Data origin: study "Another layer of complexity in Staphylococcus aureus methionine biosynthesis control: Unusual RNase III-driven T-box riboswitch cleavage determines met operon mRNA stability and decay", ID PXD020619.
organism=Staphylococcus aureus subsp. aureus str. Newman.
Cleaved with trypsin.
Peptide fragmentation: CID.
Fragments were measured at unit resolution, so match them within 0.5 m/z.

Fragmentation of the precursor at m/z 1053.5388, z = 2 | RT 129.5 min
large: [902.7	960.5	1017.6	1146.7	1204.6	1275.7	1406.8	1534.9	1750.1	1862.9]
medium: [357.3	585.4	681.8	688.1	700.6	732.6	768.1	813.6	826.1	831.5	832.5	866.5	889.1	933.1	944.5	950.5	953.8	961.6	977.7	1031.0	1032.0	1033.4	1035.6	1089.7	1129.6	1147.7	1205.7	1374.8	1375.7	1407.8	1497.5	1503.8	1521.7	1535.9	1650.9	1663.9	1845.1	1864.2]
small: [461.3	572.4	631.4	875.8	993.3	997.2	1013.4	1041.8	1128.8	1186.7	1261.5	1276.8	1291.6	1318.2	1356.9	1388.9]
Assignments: y(3) at 357.3 | y(5) at 585.4 | y(6) at 732.6 | y(8) at 902.7 | y(9) at 1017.6 | y(10) at 1146.7 | y(11) at 1275.7 | y(12) at 1406.8 | y(13) at 1534.9 | y(13)++ at 768.1 | y(14) at 1663.9 | y(15)++ at 889.1 | y(16)++ at 953.8 | y(17)++ at 997.2 | b(5) at 572.4 | b(6) at 700.6 | b(7) at 831.5 | b(8) at 960.5 | b(9) at 1089.7 | b(10) at 1204.6 | b(11)++ at 631.4 | b(12) at 1374.8 | b(12)++ at 688.1 | b(13) at 1521.7 | b(14) at 1650.9 | b(14)++ at 826.1 | b(15) at 1750.1 | b(16) at 1862.9 | y(10)-NH3 at 1129.6 | b(7)-H2O at 813.6 | b(10)-H2O at 1186.7 | b(13)-H2O at 1503.8 | b(16)-H2O at 1845.1 | b(7) 13C at 832.5 | b(8) 13C at 961.6 | y(10) 13C at 1147.7 | b(10) 13C at 1205.7 | y(11) 13C at 1276.8 | b(12) 13C at 1375.7 | y(12) 13C at 1407.8 | y(13) 13C at 1535.9
Best candidate: ISEIEKMEEDGLFEVLPK, 99%
PTMs: none | Chemical formula: C94H152N20O32S | Precursor error: +1.3 ppm | Explained intensity: 78% | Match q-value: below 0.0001 | Observed mass: 2105.063 Da | Residues whose order the peaks leave open: P17-K18